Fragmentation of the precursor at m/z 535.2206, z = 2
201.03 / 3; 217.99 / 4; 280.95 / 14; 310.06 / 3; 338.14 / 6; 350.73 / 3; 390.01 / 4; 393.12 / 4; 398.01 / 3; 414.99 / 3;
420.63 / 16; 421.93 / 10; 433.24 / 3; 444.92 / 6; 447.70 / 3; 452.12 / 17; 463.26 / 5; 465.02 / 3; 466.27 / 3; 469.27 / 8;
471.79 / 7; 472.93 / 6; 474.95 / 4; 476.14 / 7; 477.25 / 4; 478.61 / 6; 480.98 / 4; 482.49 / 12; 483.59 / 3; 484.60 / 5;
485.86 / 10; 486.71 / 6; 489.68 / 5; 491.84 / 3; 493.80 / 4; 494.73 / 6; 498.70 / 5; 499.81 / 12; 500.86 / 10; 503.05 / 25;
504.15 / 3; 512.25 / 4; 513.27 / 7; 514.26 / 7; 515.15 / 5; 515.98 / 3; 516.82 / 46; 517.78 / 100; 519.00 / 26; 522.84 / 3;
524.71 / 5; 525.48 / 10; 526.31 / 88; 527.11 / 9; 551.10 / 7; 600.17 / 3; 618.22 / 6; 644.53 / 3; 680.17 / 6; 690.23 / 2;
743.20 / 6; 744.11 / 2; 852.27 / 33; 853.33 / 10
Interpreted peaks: y2 +YR (338.14), y3 +N (452.12), y4 +V (551.10), y5 +E (680.17), y7 +GD (852.27), b2 +GC(cam) (217.99), b4 +GD (390.01), b6 +EV (618.22), b6-H2O (600.17), precursor-H2O^2 (526.31), y7+i (853.33)
Match: GC(cam)GDEVNYR
P(correct): 0.99
Modifications: carbamidomethylation on C2
Formula: C42H64N14O17S
Theoretical neutral mass: 1068.4295 Da
Backbone bonds with an ion: 5 of 8
Precursor neutral mass: 1068.427 Da

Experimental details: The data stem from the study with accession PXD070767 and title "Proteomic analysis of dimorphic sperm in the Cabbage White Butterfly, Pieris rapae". The sample originates from Pieris rapae rapae. The sample: health: wild-caught adult male. The enzyme used for digestion was trypsin. The instrument was Orbitrap Fusion Lumos, and the fragmentation method was CID. Fragments were measured at unit resolution, so match them within 0.5 m/z.